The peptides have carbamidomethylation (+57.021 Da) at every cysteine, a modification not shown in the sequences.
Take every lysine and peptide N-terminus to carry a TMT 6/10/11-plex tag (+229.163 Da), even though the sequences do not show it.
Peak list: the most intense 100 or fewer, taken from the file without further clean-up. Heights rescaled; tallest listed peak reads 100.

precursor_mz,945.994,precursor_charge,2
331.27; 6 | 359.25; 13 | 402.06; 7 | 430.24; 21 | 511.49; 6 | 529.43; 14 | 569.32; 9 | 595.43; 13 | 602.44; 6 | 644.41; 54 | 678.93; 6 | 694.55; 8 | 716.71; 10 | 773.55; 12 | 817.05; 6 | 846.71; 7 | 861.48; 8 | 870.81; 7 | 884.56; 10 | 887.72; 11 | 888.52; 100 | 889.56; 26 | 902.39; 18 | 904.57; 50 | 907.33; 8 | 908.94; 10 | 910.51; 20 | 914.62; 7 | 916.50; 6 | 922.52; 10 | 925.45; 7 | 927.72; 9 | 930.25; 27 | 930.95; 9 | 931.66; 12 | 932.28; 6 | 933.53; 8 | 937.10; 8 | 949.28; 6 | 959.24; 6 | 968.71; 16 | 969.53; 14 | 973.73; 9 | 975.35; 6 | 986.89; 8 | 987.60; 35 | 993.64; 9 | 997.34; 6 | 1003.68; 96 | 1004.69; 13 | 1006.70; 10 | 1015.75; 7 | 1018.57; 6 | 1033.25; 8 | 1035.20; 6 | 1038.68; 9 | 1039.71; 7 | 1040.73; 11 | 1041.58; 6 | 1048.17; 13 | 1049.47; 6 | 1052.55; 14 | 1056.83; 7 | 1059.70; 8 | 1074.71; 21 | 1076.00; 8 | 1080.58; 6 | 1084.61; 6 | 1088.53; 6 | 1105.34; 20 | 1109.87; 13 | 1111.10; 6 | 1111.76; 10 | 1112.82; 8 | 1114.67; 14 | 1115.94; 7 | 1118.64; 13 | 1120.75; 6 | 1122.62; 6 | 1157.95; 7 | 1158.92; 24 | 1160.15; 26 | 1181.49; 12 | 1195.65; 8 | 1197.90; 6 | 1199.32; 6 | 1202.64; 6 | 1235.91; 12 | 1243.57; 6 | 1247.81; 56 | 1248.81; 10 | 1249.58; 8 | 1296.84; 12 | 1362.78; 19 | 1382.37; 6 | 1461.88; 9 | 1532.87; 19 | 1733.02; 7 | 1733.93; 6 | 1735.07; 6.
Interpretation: EAVDEDVPLVSFWR
Estimated probability: 0.99
Molecular formula: C84[13C]4H132N19[15N]O26 | From protein: ATP-dependent translocase ABCB1 (Abcb1b, P06795) | Position in protein: 684-697 | Species: Mus musculus | Neutral mass: 1889.973 Da | Order not fixed by the main ion series: S11-R14
What each peak is:
mz,ion
331.27,a1
359.25,b1
430.24,b2
511.49,b3-H2O
529.43,b3
595.43,y4
644.41,b4
694.55,y5
773.55,b5
888.52,b6
889.56,b6 M+1
904.57,y7
937.10,prec-H2O++
987.60,b7
1003.68,y8
1004.69,y8 M+1
1084.61,b8
1118.64,y9
1247.81,y10
1248.81,y10 M+1
1296.84,b10
1362.78,y11
1461.88,y12
1532.87,y13

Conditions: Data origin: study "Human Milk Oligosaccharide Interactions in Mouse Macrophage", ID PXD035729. The sample was obtained from Mus musculus. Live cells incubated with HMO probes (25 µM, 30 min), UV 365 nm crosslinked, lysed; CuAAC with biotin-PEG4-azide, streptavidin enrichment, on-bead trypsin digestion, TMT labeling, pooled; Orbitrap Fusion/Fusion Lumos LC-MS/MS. Experimental condition: strain: RAW 264.7; material: macrophage cells; extract: streptavidin enrichment of probe-crosslinked proteins. Digestion: trypsin. The fragments were produced by CID. The fragment scans are low resolution (about ±0.5 m/z).